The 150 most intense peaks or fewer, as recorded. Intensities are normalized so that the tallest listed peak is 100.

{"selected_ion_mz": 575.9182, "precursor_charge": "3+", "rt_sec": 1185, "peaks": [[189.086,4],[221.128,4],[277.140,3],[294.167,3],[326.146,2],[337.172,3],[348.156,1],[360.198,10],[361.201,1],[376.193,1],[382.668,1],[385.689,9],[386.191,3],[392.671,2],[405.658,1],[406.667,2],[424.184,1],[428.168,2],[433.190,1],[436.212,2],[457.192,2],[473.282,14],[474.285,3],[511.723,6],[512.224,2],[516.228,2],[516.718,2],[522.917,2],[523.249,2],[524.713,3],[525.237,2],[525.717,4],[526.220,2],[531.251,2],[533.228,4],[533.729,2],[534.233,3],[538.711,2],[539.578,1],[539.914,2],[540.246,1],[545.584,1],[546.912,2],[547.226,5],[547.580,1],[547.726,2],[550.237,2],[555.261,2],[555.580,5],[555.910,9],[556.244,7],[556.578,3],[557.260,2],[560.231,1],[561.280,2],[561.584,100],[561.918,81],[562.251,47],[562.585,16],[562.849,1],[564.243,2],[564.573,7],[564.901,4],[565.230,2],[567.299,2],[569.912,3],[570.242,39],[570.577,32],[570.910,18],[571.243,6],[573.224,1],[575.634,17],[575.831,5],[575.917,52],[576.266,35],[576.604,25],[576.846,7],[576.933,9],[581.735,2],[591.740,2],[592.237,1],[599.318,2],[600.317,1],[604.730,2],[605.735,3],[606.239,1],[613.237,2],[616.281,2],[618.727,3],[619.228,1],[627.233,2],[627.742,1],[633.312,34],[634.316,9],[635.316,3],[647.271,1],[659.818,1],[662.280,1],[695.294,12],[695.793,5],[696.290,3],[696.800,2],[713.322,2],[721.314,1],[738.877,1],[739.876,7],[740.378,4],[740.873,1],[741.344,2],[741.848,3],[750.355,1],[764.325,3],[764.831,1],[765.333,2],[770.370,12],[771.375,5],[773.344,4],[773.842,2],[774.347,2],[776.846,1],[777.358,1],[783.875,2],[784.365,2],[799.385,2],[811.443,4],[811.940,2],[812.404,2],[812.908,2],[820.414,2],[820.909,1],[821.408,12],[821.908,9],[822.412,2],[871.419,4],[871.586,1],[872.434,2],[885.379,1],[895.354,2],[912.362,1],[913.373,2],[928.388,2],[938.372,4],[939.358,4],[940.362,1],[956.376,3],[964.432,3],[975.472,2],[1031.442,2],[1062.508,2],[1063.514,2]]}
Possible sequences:
#1 [+43.0058]-HRPC[+57.0215]TC[+57.0215]THC[+57.0215]IGQR, 0.99
Chemical formula: C66H108N28O21S3; Precursor mass error: -4.5 ppm; Explained intensity: 34%; Bonds covered: 8 of 12; From protein: CMP-N-acetylneuraminate-beta-galactosamide-alpha-2,3-sialyltransferase 1 (ST3GAL1, Q11201); Taxon: Homo sapiens; Residues the ladder does not order: P3-T5, G11-R13
Annotated peaks: 575.917 -> prec+++; 570.242 -> prec-NH3+++; 633.312 -> y5; 570.577 -> prec-NH3+++ 13C; 570.910 -> prec-NH3+++ 13C2; 473.282 -> y4; 770.370 -> y6; 360.198 -> y3; 634.316 -> y5 13C; 385.689 -> y6++; 571.243 -> prec-NH3+++ 13C3; 771.375 -> y6 13C; 547.226 -> b8++; 871.419 -> y7; 773.344 -> y12++; 938.372 -> b7-H2O; 939.358 -> b7-NH3; 337.172 -> b2; 386.191 -> y6++ 13C; 956.376 -> b7; 474.285 -> y4 13C; 569.912 -> prec-H2O+++; 635.316 -> y5 13C2; 618.727 -> b9-NH3++; 627.233 -> b9++; 512.224 -> int. THC[+57.0215]I; 773.842 -> y12++ 13C; 436.212 -> y7++; 616.281 -> y5-NH3; 516.228 -> y8++; 538.711 -> b8-NH3++; 428.168 -> b6++; 547.726 -> b8++ 13C; 774.347 -> y12++ 13C2; 928.388 -> a7; 1031.442 -> y8; 619.228 -> b9-NH3++ 13C; 361.201 -> y3 13C; 348.156 -> b5++; 940.362 -> b7-NH3 13C

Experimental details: The sample comes from Homo sapiens. Recorded for this sample: strain: BT-474; material: cultured breast cancer cells; extract: full proteome, hydrophilic strong anion exchange fractionation; fraction: 3. Proteins were proteolysed with trypsin. Ion dissociation was performed by HCD.